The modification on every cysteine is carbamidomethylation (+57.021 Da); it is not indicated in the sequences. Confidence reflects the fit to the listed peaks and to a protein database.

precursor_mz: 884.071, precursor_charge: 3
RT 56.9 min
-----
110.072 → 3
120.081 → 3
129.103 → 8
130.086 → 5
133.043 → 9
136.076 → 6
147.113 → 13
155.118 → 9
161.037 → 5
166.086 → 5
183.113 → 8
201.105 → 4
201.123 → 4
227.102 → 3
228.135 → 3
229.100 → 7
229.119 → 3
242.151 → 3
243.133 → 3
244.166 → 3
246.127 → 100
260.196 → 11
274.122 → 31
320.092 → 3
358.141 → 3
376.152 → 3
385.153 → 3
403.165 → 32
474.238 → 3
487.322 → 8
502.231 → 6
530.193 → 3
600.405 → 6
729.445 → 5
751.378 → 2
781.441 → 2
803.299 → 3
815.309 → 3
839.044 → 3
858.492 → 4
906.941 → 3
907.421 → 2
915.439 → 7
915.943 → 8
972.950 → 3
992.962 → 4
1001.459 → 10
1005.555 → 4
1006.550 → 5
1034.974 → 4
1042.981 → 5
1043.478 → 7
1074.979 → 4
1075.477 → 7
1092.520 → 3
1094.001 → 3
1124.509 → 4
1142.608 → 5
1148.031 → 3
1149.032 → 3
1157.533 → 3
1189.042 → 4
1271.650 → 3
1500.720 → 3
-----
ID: CIEVM[Oxidation]GDGCLNNEHFEELGGILK
Confidence: 99%
Chemical formula: C111H176N30O39S3
Theoretical neutral mass: 2649.1873 Da
Share of listed intensity explained: 80%
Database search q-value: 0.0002
Species: Mus musculus
Fragment annotation:
  147.11 y1 +K
  260.20 y2 +L
  487.32 y5 +GGI
  244.17 y5++
  600.41 y6 +L
  729.45 y7 +E
  858.49 y8 +E
  1005.56 y9 +F
  1142.61 y10 +H
  1271.65 y11 +E
  915.44 y16++
  972.95 y17++ +D
  1001.46 y18++ +G
  1074.98 y19++ +M[Oxidation]
  1124.51 y20++ +V
  1189.04 y21++ +E
  274.12 b2 +CI
  403.17 b3 +E
  502.23 b4 +V
  129.10 y1-H2O
  130.09 y1-NH3
  906.94 y16-NH3++
  992.96 y18-NH3++
  1042.98 y19-CH4SO++
  1092.52 y20-CH4SO++
  385.15 b3-H2O
  803.30 b7-H2O
  133.04 a1
  246.13 a2
  474.24 a4
  201.12 internal-EV-CO
  228.14 internal-LN
  229.12 internal-EV
  243.13 internal-IE
  320.09 internal-M[Oxidation]GD
  358.14 internal-EVM[Oxidation]-H2O
  376.15 internal-EVM[Oxidation]
  110.07 H immonium
  120.08 F immonium
  915.94 y16++ 13C
  1043.48 y19-CH4SO++ 13C
  1075.48 y19++ 13C

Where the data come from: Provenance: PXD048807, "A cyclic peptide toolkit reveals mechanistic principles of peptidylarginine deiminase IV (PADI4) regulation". In terms of species, the sample is from Mus musculus. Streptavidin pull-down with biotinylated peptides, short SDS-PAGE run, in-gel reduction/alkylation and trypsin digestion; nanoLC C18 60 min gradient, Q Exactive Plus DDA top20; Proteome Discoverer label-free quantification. Sample details: strain: E14 mouse embryonic stem cells; material: cell lysate; genotype: stable expression of human PADI4; extract: cyclic peptide pull-down. The proteins were cleaved with trypsin. Which fragmentation method? HCD.